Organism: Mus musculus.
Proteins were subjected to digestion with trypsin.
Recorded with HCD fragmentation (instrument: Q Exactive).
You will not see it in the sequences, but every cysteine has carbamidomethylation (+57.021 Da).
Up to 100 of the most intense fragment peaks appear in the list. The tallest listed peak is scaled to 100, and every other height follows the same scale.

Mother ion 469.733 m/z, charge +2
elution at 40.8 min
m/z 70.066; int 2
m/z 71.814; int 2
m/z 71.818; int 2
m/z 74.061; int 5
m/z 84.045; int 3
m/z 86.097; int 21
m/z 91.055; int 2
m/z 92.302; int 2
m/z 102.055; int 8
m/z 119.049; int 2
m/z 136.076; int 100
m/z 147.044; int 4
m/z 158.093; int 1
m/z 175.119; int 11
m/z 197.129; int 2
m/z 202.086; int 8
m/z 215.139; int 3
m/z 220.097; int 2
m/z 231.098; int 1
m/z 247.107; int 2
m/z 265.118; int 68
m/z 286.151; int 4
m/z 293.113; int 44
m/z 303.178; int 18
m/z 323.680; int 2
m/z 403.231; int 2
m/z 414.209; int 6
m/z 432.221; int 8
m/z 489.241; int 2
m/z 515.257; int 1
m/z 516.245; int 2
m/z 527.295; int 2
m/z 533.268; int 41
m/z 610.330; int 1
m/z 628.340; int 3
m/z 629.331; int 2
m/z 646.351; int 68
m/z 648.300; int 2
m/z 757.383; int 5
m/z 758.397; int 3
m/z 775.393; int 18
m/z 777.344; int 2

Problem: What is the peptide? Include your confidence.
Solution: YEITEQR
Certainty: 0.99

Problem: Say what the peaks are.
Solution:
ion	m/z
immonium T	74.061
immonium E-H2O	84.045
immonium L/I	86.097
immonium E	102.055
immonium Y	136.076
y1-NH3	158.093
y1	175.119
internal IT-H2O	197.129
internal IT	215.139
internal TE	231.098
a2	265.118
y2-NH3	286.151
b2	293.113
y2	303.178
y5++	323.680
y3-H2O	414.209
y3	432.221
y4-H2O	515.257
y4-NH3	516.245
y4	533.268
y5-H2O	628.340
y5-NH3	629.331
y5	646.351
y6-H2O	757.383
y6	775.393

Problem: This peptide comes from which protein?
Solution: Large ribosomal subunit protein eL6 (Rpl6, P47911), residues 248 to 254.

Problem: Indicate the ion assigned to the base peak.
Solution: Identity of m/z 136.076: immonium Y - the immonium ion of tyrosine.

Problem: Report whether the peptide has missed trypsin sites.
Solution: None present.

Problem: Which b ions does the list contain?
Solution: b2.